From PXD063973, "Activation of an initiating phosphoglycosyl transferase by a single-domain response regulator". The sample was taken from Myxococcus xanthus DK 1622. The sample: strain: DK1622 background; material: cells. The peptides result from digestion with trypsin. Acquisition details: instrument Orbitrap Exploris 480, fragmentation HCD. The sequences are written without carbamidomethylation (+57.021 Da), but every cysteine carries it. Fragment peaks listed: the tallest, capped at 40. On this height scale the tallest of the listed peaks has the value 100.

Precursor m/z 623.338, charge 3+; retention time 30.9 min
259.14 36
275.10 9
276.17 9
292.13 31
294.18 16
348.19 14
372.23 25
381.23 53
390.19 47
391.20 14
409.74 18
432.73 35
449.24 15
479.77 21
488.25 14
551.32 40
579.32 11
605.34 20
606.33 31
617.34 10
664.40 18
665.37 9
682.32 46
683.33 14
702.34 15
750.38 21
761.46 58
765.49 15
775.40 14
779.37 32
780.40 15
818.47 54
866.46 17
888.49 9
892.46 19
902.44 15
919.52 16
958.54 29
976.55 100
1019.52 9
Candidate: YQKFDPIGTGPLGTVFK
Est. probability: 99%
PTMs: none
Calculated mass: 1866.9880 Da
Bonds covered: 10 of 16
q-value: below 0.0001
Protein's organism: Myxococcus xanthus
Measured neutral mass: 1866.992 Da
Peaks accounted for:
259.14 36 n/a
275.10 9 b2-NH3
276.17 9 y5^2
292.13 31 b2
294.18 16 y2
348.19 14 internal-TVF
372.23 25 y7-H2O^2
381.23 53 y7^2
390.19 47 b6^2
391.20 14 internal-KFD
409.74 18 y8^2
432.73 35 n/a
449.24 15 n/a
479.77 21 y10-H2O^2
488.25 14 internal-KFDP
551.32 40 y5
579.32 11 n/a
605.34 20 n/a
606.33 31 n/a
617.34 10 precursor-H2O^3
664.40 18 y6
665.37 9 n/a
682.32 46 b5
683.33 14 n/a
702.34 15 n/a
750.38 21 n/a
761.46 58 y7
765.49 15 n/a
775.40 14 n/a
779.37 32 b6
780.40 15 n/a
818.47 54 y8
866.46 17 n/a
888.49 9 n/a
892.46 19 b7
902.44 15 n/a
919.52 16 y9
958.54 29 y10-H2O
976.55 100 y10
1019.52 9 n/a